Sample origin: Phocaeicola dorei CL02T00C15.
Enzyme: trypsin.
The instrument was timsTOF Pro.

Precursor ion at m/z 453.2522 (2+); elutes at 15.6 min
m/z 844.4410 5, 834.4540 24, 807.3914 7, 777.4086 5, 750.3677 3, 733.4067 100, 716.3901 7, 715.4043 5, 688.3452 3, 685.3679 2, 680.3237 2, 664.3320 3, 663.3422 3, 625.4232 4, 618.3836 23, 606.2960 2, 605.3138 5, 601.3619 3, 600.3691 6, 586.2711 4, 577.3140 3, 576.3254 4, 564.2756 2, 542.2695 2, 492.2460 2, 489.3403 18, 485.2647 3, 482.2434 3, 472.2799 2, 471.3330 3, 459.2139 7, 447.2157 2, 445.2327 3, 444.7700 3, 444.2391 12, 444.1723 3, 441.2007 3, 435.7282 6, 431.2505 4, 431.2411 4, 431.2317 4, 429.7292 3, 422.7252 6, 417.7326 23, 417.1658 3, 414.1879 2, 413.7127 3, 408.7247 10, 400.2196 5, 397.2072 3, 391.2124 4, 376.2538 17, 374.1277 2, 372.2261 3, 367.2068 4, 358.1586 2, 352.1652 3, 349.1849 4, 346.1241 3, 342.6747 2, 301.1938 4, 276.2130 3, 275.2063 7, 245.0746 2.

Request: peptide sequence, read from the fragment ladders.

Charge 2+ and m/z 453.2522 put the neutral mass of the precursor at 904.490 Da.

Take water plus a proton (19.018) as the start and read the y series from the C-terminus:
y2 275.2063: +256.1885 = perhaps K + K
y3 376.2538: +101.0475 = T
y4 489.3403: +113.0865 = L/I
y5 618.3836: +129.0433 = E
y6 733.4067: +115.0231 = D
y7 834.4540: +101.0473 = T
The whole peptide (MH+) lies 71.04 above the last y ion, matching A

Result: ATDELT[gap 256.1885], incomplete where a mass is shown. Any L could be I.

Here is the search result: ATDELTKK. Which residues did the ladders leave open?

Gap 256.1885 -> KK (256.190)
The whole peptide comes to 904.487 Da, against 904.490 measured.

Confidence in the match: almost certain
Peak annotations:
| m/z | ion |
|---|---|
| 245.0746 | int DE |
| 275.2063 | y2 |
| 346.1241 | int TDE |
| 358.1586 | int DEL |
| 367.2068 | y6 2+ |
| 376.2538 | y3 |
| 408.7247 | y7-H2O 2+ |
| 417.1658 | b4 |
| 417.7326 | y7 2+ |
| 444.2391 | p-H2O 2+ |
| 471.3330 | y4-H2O |
| 489.3403 | y4 |
| 600.3691 | y5-H2O |
| 601.3619 | y5-NH3 |
| 618.3836 | y5 |
| 715.4043 | y6-H2O |
| 716.3901 | y6-NH3 |
| 733.4067 | y6 |
| 834.4540 | y7 |